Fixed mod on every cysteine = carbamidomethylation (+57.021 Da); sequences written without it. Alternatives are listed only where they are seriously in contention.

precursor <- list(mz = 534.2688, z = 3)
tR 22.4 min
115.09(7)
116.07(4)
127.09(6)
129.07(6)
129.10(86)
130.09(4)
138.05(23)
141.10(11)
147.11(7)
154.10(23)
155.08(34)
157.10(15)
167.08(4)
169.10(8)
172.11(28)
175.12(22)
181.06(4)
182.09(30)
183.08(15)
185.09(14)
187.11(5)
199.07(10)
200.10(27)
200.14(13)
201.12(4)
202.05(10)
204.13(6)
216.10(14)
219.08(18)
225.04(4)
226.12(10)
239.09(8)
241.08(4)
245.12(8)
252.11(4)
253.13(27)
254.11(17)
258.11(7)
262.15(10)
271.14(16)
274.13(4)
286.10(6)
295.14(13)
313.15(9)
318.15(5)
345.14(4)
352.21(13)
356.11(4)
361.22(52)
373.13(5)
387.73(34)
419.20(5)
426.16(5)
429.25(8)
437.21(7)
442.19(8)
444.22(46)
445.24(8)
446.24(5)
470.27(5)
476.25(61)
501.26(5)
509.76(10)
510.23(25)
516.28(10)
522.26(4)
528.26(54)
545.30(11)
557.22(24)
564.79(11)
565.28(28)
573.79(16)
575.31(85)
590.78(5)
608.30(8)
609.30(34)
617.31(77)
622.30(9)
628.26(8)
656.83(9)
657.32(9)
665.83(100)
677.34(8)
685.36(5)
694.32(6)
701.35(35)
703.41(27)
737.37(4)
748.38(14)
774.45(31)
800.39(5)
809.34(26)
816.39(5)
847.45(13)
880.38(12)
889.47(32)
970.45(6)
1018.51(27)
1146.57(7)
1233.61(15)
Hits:
#1 QAAPSQEDAKVDVSR, probability 0.99
Modified residues: none; Precursor mass error: -0.4 ppm; Share of listed intensity explained: 71%; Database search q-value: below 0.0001; Taxon: Sparus aurata; Neutral mass: 1599.785 Da; Residues the ladder does not order: Q1-A2
Assigned peaks:
665.83 → y_12++
575.31 → y_5+
617.31 → y_11++
476.25 → y_4+
528.26 → precursor-H2O+++
361.22 → y_3+
444.22 → y_12+++
701.35 → y_13++
387.73 → y_7++
889.47 → y_8+
774.45 → y_7+
182.09 → b_2-H2O+
172.11 → a_2+
565.28 → b_6-H2O+
253.13 → b_3-H2O+
1018.51 → y_9+
200.10 → b_2+
703.41 → y_6+
809.34 → b_8-H2O+
557.22 → int PSQED
175.12 → y_1+
254.11 → b_3-NH3+
271.14 → b_3+
573.79 → y_10++
157.10 → int PS-CO
183.08 → b_2-NH3+
1233.61 → y_11+
216.10 → int SQ
185.09 → int PS
352.21 → y_6++
200.14 → int AK
295.14 → int PSQ-H2O
880.38 → b_9-H2O+
564.79 → y_10-H2O++
141.10 → int AP-CO
262.15 → y_2+
509.76 → y_9++
657.32 → y_12-NH3++
313.15 → int PSQ
656.83 → y_12-H2O++
608.30 → y_11-H2O++
245.12 → y_2-NH3+
169.10 → int AP
628.26 → int PSQEDA
445.24 → y_8++
442.19 → int PSQE
1146.57 → y_10+
437.21 → b_5-H2O+
258.11 → int QE
694.32 → b_7-H2O+
187.11 → int VS
373.13 → int QED
345.14 → int SQE
167.08 → int PS-H2O

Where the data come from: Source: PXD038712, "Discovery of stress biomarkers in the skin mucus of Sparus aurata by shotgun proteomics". Source organism: Sparus aurata. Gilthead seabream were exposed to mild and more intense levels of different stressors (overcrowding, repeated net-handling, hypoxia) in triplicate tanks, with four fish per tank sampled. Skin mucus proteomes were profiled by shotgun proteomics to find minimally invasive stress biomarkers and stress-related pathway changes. Experimental condition: material: skin mucus; treatment: hypoxia. Enzymatic digestion was performed using trypsin. Instrument used: Q Exactive.